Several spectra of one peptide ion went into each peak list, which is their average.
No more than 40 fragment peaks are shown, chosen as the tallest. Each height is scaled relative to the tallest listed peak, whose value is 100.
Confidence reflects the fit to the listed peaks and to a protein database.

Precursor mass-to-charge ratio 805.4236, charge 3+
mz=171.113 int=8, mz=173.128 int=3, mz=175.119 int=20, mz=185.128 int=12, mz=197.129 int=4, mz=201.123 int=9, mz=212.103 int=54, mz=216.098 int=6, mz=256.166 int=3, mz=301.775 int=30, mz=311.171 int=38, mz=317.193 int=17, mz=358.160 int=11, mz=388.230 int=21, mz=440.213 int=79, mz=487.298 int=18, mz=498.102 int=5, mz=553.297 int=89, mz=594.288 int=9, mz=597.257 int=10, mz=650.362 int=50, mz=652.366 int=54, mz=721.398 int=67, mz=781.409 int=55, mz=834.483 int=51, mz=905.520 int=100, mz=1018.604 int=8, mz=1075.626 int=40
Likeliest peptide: [+58.0055]-PGVELVEPTSGNTGIALAYVAAAR
Certainty: 0.90
Molecular formula: C106H172N28O36
Backbone bonds with an ion: 10 of 23
From protein: Cysteine synthase A (cysK, P0ABK5)
Location: 61-84
Taxon: Escherichia coli
Residues the ladder does not order: P1-T13
Identified fragments:
mz=171.113 int=8 int(GI), mz=173.128 int=3 n/a, mz=175.119 int=20 y1, mz=185.128 int=12 int(IA), mz=197.129 int=4 n/a, mz=201.123 int=9 n/a, mz=212.103 int=54 n/a, mz=216.098 int=6 int(NT), mz=256.166 int=3 int(ALA), mz=301.775 int=30 n/a, mz=311.171 int=38 n/a, mz=317.193 int=17 y3, mz=358.160 int=11 n/a, mz=388.230 int=21 y4, mz=440.213 int=79 n/a, mz=487.298 int=18 y5, mz=498.102 int=5 n/a, mz=553.297 int=89 n/a, mz=594.288 int=9 n/a, mz=597.257 int=10 n/a, mz=650.362 int=50 y6, mz=652.366 int=54 n/a, mz=721.398 int=67 y7, mz=781.409 int=55 n/a, mz=834.483 int=51 y8, mz=905.520 int=100 y9, mz=1018.604 int=8 y10, mz=1075.626 int=40 y11

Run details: The specimen is from Escherichia coli. Precursor fragmentation: HCD.